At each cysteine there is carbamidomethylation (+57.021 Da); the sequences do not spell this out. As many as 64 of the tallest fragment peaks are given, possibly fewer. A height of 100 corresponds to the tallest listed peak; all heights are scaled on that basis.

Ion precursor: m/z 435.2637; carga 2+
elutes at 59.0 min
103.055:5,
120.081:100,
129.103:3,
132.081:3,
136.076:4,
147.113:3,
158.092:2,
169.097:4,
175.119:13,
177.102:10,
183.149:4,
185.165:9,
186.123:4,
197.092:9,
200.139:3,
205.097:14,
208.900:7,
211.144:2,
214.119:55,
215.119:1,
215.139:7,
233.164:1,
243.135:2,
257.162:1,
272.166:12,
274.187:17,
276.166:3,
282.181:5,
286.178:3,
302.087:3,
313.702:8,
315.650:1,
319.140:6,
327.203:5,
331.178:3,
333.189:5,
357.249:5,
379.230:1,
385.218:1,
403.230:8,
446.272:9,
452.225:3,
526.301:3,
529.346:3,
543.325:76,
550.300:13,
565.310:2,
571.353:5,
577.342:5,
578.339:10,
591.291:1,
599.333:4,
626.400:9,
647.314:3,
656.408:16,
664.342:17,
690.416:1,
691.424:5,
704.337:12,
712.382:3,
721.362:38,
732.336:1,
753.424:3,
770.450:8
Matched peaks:
  175.119 y1 +R
  276.166 y2 +T
  333.189 y3 +G
  446.272 y4 +L
  543.325 y5 +P
  272.166 y5++
  656.408 y6 +L
  770.450 y7 +N
  214.119 b2 +VN
  327.203 b3 +L
  158.092 y1-NH3
  526.301 y5-NH3
  753.424 y7-NH3
  197.092 b2-NH3
  186.123 a2
Rank 1: VNLPLGTR 0.99
PTMs: none
Theoretical neutral mass: 868.5131 Da
Mass error: -0.2 ppm
Bond coverage: 7 of 7
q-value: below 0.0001

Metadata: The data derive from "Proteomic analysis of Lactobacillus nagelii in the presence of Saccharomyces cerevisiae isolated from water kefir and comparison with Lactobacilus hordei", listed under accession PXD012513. Sample details: organism: Liquorilactobacillus hordei; strain: TMW 1.1822; material: whole culture cells; treatment: none (single culture); time: 10 hour; medium: water kefir medium. Digested with trypsin. How were the spectra acquired? On Q Exactive HF, using HCD.